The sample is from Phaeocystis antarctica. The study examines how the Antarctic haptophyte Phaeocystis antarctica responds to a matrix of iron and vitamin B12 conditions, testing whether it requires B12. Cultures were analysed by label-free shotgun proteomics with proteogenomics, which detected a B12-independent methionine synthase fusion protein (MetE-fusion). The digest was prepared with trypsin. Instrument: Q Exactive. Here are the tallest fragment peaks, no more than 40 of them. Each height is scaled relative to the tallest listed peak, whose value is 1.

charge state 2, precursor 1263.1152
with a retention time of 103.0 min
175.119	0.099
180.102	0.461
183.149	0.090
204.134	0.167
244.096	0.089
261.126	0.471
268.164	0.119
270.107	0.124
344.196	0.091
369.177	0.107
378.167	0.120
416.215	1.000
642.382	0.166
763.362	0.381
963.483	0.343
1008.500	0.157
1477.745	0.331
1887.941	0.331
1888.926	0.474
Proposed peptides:
1. LM[Oxidation]FETPGDVSGEVLATVTM[Oxidation]VPDGK (confidence 90%)
Theoretical neutral mass: 2524.2077 Da | Mass error: +3.2 ppm | Share of listed intensity explained: 61% | Bond coverage: 6 of 23 | Neutral mass: 2524.216 Da | Order taken from the database: L1-M2, F3-T5, P6-A15, T16-V17, T18-V20, P21-D22, G23-K24
Assigned peaks: 204.134 y_2, 416.215 y_4, 763.362 y_7, 963.483 y_9, 1887.941 y_19, 261.126 b_2, 344.196 b_3-CH4SO, 270.107 int. PGD, 369.177 int. PGDV, 378.167 int. FET